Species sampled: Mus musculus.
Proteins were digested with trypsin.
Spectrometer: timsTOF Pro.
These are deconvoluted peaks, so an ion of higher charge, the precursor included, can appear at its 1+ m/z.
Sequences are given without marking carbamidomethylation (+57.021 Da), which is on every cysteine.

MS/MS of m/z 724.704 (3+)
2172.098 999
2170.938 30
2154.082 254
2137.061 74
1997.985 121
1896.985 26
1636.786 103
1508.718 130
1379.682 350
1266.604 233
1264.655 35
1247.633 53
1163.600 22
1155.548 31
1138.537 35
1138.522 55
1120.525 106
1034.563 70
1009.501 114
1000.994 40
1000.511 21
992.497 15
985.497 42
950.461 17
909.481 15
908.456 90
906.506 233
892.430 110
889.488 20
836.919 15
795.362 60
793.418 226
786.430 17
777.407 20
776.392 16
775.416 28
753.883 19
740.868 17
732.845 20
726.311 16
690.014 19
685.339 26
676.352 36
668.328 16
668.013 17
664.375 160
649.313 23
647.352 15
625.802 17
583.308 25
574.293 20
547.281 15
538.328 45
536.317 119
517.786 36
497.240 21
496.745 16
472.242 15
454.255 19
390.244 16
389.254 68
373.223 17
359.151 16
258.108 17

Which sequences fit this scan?
HTQAVEELTEQLEQFK(hib)R (0.90)

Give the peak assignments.
258.11: EQ internal | 389.25: y2 | 472.24: LTEQ internal | 496.75: b9-NH3++ | 517.79: y7++ | 536.32: y3 | 647.35: y4-NH3 | 664.38: y4 | 753.88: y11++ | 775.42: y5-H2O | 776.39: y5-NH3 | 793.42: y5 | 795.36: b7 | 889.49: y6-NH3 | 892.43: b15++ | 906.51: y6 | 908.46: b8 | 1009.50: b9 | 1034.56: y7 | 1120.53: b10-H2O | 1138.54: b10 | 1163.60: y8 | 1247.63: y9-NH3 | 1264.66: y9 | 1266.60: b11 | 1379.68: b12 | 1508.72: b13 | 1636.79: b14 | 1997.99: b16 | 2172.10: precursor

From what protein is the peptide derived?
Myosin-11 (Myh11, O08638), residues 1201 to 1217.

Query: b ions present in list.
b7, b8, b9, b10, b11, b12, b13, b14, b15 and b16.

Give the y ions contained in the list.
y2, y3, y4, y5, y6, y7, y8, y9 and y11.